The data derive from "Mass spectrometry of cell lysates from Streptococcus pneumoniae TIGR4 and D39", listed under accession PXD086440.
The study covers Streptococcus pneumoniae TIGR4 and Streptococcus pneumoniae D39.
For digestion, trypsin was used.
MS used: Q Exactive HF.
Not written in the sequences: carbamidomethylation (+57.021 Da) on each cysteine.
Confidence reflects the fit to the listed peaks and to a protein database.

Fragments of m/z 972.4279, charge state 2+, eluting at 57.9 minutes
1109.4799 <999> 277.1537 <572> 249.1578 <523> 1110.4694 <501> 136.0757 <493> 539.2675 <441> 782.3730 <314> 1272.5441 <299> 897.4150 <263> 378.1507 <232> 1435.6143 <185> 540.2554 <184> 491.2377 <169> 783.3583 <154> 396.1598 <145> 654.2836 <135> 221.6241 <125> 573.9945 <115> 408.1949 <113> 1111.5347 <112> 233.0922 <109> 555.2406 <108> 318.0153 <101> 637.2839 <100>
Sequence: LYMTYYPDDKDSYNR, probability 0.99
Chemical formula: C87H122N20O29S | Monoisotopic mass: 1942.8407 Da | Intensity explained: 75% | Backbone bonds with an ion: 9 of 14 | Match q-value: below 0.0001 | Source protein: Alanine--tRNA ligase (alaS, Q04JW5) | Protein's organism: Streptococcus pneumoniae | Measured neutral mass: 1942.841 Da | Residues whose order the peaks leave open: L1-Y2, P7-D8, S12-R15
Peak identities: 539.2675 = y4; 654.2836 = y5; 782.3730 = y6; 897.4150 = y7; 1109.4799 = y9; 555.2406 = y9²⁺; 1272.5441 = y10; 1435.6143 = y11; 277.1537 = b2; 408.1949 = b3; 491.2377 = b4-H2O; 637.2839 = b10-NH3²⁺; 249.1578 = a2; 396.1598 = int(YMT); 136.0757 = Imm-Y